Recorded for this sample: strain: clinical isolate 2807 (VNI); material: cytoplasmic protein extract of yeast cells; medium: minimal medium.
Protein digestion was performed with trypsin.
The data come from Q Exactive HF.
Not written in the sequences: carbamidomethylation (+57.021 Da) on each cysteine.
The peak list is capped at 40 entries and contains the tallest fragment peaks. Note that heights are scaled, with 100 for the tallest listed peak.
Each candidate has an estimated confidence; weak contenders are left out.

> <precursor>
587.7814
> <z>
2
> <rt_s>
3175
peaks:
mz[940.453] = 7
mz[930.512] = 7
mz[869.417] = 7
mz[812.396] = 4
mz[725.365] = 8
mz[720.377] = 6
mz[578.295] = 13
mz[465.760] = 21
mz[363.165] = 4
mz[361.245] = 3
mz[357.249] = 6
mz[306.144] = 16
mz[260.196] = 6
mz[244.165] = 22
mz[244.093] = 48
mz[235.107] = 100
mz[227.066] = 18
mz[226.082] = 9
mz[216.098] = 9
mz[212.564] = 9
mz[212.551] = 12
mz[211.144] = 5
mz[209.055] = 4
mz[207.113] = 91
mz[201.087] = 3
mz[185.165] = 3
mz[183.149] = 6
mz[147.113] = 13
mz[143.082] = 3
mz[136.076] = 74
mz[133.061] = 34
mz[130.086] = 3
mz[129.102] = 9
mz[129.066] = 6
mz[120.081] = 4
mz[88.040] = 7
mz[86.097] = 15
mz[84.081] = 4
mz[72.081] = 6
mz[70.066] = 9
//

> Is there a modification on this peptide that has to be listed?
No.

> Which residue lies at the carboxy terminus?
That is lysine (K).

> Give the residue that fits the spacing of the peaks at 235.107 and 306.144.
The distance between the peaks is 71.037, which fits the residue mass of alanine (A), 71.037.

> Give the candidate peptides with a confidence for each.
YAAGSFGCTLK, probability 99%

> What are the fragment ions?
147.11  y1 +K
260.20  y2 +L
361.25  y3 +T
578.30  y5 +GC
725.37  y6 +F
812.40  y7 +S
869.42  y8 +G
940.45  y9 +A
235.11  b2 +YA
306.14  b3 +A
363.17  b4 +G
129.10  y1-H2O
130.09  y1-NH3
207.11  a2
129.07  internal AG
143.08  internal AA
216.10  internal AGS
84.08  K-NH3 immonium
86.10  L/I immonium
120.08  F immonium
136.08  Y immonium